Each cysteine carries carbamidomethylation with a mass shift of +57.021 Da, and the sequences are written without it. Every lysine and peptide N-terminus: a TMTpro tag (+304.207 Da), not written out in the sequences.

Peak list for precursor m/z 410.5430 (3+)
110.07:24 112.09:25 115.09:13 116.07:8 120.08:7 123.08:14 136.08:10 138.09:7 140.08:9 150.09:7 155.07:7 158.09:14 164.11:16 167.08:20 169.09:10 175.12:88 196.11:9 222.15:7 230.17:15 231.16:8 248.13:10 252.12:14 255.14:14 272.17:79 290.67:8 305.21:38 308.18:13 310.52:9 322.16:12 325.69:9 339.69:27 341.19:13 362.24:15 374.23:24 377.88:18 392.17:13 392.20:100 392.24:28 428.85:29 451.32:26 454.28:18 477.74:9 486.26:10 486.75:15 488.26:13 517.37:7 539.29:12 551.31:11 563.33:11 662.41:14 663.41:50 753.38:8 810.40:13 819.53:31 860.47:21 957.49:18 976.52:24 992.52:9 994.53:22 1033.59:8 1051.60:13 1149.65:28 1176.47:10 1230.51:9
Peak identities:
ion	m/z
y1	175.12
y2	272.17
b1	362.24
b3++	339.69
y1-NH3	158.09
y2-NH3	255.14
y3-H3PO4	341.19
y4-H3PO4	454.28
b5-H3PO4	860.47
prec-H3PO4+++	377.88
immonium R-NH3	112.09
cleaved tag	305.21
Ranking:
  GCRLS[+79.9663]PR 0.99
Modified residues: phosphorylation on S5
Formula: C41[13C]7H86N15[15N]2O16PS
Calculated monoisotopic mass: 1228.6072 Da
Error: -0.1 ppm
Explained intensity: 31%
Backbone bonds with an ion: 4 of 6
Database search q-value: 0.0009
Measured neutral mass: 1228.607 Da

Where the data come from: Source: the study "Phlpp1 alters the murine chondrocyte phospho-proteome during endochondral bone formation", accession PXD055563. In terms of species, the sample is from Mus musculus. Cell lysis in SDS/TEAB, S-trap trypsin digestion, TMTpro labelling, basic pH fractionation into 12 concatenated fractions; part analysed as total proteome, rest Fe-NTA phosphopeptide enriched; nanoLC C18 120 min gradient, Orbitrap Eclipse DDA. Digestion was done with trypsin.